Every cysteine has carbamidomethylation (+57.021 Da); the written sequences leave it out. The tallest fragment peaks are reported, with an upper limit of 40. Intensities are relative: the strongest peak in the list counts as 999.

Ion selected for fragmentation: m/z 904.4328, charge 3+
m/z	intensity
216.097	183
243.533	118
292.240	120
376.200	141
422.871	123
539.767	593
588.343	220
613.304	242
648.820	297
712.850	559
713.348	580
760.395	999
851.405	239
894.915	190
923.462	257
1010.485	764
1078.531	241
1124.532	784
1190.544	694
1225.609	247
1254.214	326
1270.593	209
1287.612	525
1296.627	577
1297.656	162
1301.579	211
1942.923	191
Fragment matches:
  588.343 y6
  760.395 y8 +GD
  923.462 y9 +Y
  1010.485 y10 +S
  1124.532 y11 +N
  1287.612 y12 +Y
  1078.531 b10
  539.767 b10++
  1225.609 b11 +F
  613.304 b11++
  1296.627 b12 +A
  648.820 b12++
  712.850 b13++ +Q
  851.405 b15++ +YN
  894.915 b16++ +S
  1270.593 y12-NH3
  713.348 b13++ M+1
Ranking:
#1 N[+0.9840]GLHRPVSTDFAQYNSYGDISGGVR | low

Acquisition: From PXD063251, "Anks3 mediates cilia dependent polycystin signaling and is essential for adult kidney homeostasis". Sample organism: Mus musculus. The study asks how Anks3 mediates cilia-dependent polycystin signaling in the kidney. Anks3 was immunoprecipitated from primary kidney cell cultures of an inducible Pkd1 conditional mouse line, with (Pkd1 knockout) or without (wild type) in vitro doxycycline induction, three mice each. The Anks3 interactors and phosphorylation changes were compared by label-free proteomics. Sample details: strain: Pkd1 flox/flox; Pax8rtTA; TetOCre; material: primary kidney cell culture; extract: anti-Anks3 immunoprecipitate, 75 kDa gel band. Digestion of the proteins employed trypsin. The experiment used Q Exactive Plus as its mass spectrometer.